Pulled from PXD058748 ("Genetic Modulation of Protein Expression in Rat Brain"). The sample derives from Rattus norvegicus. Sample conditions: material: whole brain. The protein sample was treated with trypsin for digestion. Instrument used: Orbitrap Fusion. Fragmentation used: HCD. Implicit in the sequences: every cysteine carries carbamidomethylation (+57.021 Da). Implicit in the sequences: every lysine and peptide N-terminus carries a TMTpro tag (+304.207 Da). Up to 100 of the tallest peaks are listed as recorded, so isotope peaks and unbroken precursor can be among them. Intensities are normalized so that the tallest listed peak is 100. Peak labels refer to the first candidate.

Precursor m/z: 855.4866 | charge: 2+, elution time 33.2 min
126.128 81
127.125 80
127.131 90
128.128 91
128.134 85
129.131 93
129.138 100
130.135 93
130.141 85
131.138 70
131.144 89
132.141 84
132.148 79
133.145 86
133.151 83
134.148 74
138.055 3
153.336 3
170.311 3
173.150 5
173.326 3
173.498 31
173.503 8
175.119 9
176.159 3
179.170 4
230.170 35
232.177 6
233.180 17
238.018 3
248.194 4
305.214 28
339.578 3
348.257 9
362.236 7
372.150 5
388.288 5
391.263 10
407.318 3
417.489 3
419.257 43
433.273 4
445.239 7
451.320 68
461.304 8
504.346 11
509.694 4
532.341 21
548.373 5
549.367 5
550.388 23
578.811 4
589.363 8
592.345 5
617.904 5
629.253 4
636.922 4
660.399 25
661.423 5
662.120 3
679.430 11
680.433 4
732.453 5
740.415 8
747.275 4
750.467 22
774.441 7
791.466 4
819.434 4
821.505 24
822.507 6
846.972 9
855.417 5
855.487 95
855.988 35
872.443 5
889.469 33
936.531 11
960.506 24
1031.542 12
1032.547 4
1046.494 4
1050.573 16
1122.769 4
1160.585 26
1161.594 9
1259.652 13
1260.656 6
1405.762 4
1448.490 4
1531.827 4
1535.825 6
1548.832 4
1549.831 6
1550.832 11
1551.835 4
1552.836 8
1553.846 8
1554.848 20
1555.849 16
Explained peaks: 451.32 -> y_1+, 550.39 -> y_2+, 679.43 -> y_3+, 750.47 -> y_4+, 821.51 -> y_5+, 936.53 -> y_6+, 1050.57 -> y_7+, 419.26 -> b_1+, 532.34 -> b_2+, 660.40 -> b_3+, 774.44 -> b_4+, 889.47 -> b_5+, 960.51 -> b_6+, 1031.54 -> b_7+, 1160.59 -> b_8+, 1259.65 -> b_9+, 661.42 -> y_3-H2O+, 732.45 -> y_4-H2O+, 872.44 -> b_5-NH3+, 391.26 -> a_1+, 504.35 -> a_2+, 846.97 -> precursor-NH3++, 855.49 -> precursor++, 372.15 -> internal NDAA, 305.21 -> tag ion, 126.13 -> reporter, 127.13 -> reporter, 127.13 -> reporter, 128.13 -> reporter, 128.13 -> reporter, 129.13 -> reporter, 129.14 -> reporter, 130.14 -> reporter, 130.14 -> reporter, 131.14 -> reporter, 131.14 -> reporter, 132.14 -> reporter, 132.15 -> reporter, 133.15 -> reporter, 133.15 -> reporter, 134.15 -> reporter, 680.43 -> y_3+ M+1, 822.51 -> y_5+ M+1, 855.99 -> precursor++ M+1, 1032.55 -> b_7+ M+1, 1161.59 -> b_8+ M+1, 1260.66 -> b_9+ M+1
Call: NLQNDAAEVK, 0.99
Modified residues: only the fixed ones; Elemental formula: C61[13C]14H126N16[15N]4O24; Mass error: -1.1 ppm; Bond coverage: 9 of 9; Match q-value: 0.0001; Protein: Serine/threonine-protein kinase RIO1 (Riok1, A0A0G2K5L3); Precursor neutral mass: 1708.959 Da; Order not fixed by the main ion series: none